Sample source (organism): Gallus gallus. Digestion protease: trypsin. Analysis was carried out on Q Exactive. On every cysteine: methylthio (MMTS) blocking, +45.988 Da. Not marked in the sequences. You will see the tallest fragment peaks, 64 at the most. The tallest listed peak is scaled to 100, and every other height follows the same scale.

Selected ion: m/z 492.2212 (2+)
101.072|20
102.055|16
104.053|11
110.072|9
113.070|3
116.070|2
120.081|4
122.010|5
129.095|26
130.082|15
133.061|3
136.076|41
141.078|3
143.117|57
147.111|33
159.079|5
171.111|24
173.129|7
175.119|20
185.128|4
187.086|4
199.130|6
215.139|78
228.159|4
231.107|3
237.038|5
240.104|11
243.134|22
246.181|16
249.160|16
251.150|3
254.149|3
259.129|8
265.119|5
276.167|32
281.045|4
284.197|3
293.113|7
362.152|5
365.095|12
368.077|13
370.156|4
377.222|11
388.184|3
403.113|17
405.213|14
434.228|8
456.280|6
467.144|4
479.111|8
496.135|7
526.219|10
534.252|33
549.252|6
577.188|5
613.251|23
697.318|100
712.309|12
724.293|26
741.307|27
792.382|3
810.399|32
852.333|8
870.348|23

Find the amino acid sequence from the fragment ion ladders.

With m/z 492.2212 and charge 2+, the precursor has a neutral mass of 982.428 Da.

In the y series, reading runs from the C-terminus and begins at water plus a proton (19.018):
y1 147.111: +128.093 = K
y2 246.181: +99.070 = V
y3 377.222: +131.041 = M
y4 526.219: +148.997 = C(+45.99)
y5 613.251: +87.032 = S
y6 741.307: +128.056 = Q
y7 870.348: +129.041 = E
Difference between MH+ and the last y ion: 113.09 = L/I

The sequence assigned to this spectrum is LEQSCMVK, and its computed mass is 982.429 Da. The ladders do not distinguish L from I.

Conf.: 0.99
Matched peaks:
- 147.11: y1
- 246.18: y2
- 377.22: y3
- 526.22: y4
- 613.25: y5
- 741.31: y6
- 870.35: y7
- 243.13: b2
- 362.15: y6-18^2
- 852.33: y7-18
- 215.14: a2
- 365.10: internal-QSC
- 368.08: internal-SCM
- 467.14: internal-SCMV
- 496.14: internal-QSCM
- 101.07: imm. Q
- 102.06: imm. E
- 104.05: imm. M